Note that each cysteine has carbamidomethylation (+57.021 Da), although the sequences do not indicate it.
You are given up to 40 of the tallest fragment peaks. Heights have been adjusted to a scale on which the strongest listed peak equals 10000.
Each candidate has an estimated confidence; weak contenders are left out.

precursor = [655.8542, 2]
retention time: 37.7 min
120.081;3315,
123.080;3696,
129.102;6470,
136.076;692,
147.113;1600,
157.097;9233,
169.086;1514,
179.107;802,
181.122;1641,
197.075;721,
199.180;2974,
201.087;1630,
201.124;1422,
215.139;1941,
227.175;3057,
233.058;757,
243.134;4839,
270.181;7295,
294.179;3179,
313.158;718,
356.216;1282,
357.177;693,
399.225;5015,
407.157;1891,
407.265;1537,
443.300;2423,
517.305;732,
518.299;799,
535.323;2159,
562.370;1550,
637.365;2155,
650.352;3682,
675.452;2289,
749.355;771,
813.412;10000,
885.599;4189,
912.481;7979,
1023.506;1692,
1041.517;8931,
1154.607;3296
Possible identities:
1. (+43.01)-LLEVYDQLFK: 0.99
Error: +1.6 ppm
Bonds covered: 9 of 9
From protein: Nuclear pore complex protein Nup155 (NUP155, O75694)
Protein positions: 1299-1308
Organism: Homo sapiens
Measured neutral mass: 1309.694 Da
Order not fixed by the main ion series: none
Fragment assignments:
147.113  y1+ +K
294.179  y2+ +F
407.265  y3+ +L
535.323  y4+ +Q
650.352  y5+ +D
813.412  y6+ +Y
912.481  y7+ +V
1041.517  y8+ +E
1154.607  y9+ +L
157.097  b1+ +(+43.01)-L
270.181  b2+ +L
399.225  b3+ +E
518.299  y4-NH3+
1023.506  y8-H2O+
129.102  a1+
215.139  int. LE-CO
243.134  int. LE
357.177  int. DQL
407.157  int. YDQ
120.081  immonium F
136.076  immonium Y

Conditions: Sample source (organism): Homo sapiens. Conditions of this sample: run type: fraction series; strain: HEK293; material: cells; fraction: 04. Proteolysis: trypsin. Method used for fragmentation: HCD.